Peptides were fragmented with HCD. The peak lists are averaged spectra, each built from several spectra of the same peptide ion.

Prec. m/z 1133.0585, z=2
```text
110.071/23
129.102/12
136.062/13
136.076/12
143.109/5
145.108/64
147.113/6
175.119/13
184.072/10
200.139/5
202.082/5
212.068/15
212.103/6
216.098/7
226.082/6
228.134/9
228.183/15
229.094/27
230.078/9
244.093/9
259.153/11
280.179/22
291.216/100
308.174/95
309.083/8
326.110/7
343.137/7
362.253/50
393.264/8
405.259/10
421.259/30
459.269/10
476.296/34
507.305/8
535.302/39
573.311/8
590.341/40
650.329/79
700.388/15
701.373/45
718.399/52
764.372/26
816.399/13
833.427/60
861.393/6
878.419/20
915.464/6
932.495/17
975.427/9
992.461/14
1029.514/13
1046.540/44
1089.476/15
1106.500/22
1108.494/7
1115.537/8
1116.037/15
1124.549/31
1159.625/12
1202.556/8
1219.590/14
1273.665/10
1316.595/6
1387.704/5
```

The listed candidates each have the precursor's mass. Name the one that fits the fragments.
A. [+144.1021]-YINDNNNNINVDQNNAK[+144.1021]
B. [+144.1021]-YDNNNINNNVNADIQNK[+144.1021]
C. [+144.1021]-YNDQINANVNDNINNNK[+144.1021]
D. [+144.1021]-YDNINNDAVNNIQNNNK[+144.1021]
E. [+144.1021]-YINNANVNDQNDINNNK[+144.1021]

A

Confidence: firm
Ion assignments: 136.08 [immonium Y]; 145.11 [intact tag]; 200.14 [int IN-CO]; 202.08 [int ND-CO]; 216.10 [int DQ-CO]; 228.13 [int IN]; 229.09 [int NN]; 230.08 [int ND]; 244.09 [int DQ]; 280.18 [a1]; 291.22 [y1]; 308.17 [b1]; 343.14 [int NNN]; 362.25 [y2]; 393.26 [a2]; 421.26 [b2]; 459.27 [y3-NH3]; 476.30 [y3]; 507.31 [a3]; 535.30 [b3]; 573.31 [y4-NH3]; 590.34 [y4]; 650.33 [b4]; 701.37 [y5-NH3]; 718.40 [y5]; 764.37 [b5]; 816.40 [y6-NH3]; 833.43 [y6]; 861.39 [b6-NH3]; 878.42 [b6]; 915.46 [y7-NH3]; 932.50 [y7]; 975.43 [b7-NH3]; 992.46 [b7]; 1029.51 [y8-NH3]; 1046.54 [y8]; 1089.48 [b8-NH3]; 1106.50 [b8]; 1124.55 [parent-NH3 2+]; 1159.63 [y9]; 1202.56 [b9-NH3]; 1219.59 [b9]; 1273.67 [y10]; 1316.60 [b10-NH3]; 1387.70 [y11]